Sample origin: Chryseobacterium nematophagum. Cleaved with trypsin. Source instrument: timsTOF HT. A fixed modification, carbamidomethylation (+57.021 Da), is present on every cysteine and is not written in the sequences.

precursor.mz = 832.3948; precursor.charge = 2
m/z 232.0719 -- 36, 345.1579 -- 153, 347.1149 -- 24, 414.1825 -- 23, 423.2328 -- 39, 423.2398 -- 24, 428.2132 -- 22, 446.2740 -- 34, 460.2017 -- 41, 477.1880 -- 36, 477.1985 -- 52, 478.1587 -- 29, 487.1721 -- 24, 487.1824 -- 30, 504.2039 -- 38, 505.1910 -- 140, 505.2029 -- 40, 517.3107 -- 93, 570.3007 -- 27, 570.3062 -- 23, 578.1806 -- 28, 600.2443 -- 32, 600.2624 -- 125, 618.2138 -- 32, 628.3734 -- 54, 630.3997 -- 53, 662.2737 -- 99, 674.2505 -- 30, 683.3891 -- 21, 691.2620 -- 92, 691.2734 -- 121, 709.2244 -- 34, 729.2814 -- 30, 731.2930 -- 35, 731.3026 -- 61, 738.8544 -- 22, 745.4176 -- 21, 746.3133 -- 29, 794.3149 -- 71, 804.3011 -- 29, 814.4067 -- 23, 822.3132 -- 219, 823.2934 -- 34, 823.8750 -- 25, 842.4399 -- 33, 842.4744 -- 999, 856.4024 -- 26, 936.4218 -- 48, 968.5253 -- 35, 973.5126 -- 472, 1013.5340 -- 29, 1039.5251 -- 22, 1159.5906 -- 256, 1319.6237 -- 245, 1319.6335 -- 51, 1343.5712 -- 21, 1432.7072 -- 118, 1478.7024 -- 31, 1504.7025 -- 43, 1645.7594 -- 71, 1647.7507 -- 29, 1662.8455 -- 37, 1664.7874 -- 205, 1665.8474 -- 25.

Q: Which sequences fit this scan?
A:
  CALCWMPDIASLAR (99%)

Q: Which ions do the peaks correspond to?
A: 232.0719 -> b2 | 345.1579 -> b3 | 347.1149 -> int(CW) | 446.2740 -> y4 | 460.2017 -> int(LCW) | 477.1985 -> a4 | 478.1587 -> int(CWM) | 487.1824 -> b4-H2O | 505.1910 -> b4 | 517.3107 -> y5 | 630.3997 -> y6 | 691.2734 -> b5 | 745.4176 -> y7 | 794.3149 -> a6 | 804.3011 -> b6-H2O | 822.3132 -> b6 | 823.8750 -> prec-NH3^2 | 842.4744 -> y8 | 973.5126 -> y9 | 1159.5906 -> y10 | 1319.6237 -> y11 | 1432.7072 -> y12

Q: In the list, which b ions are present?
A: b2, b3, b4, b5 and b6.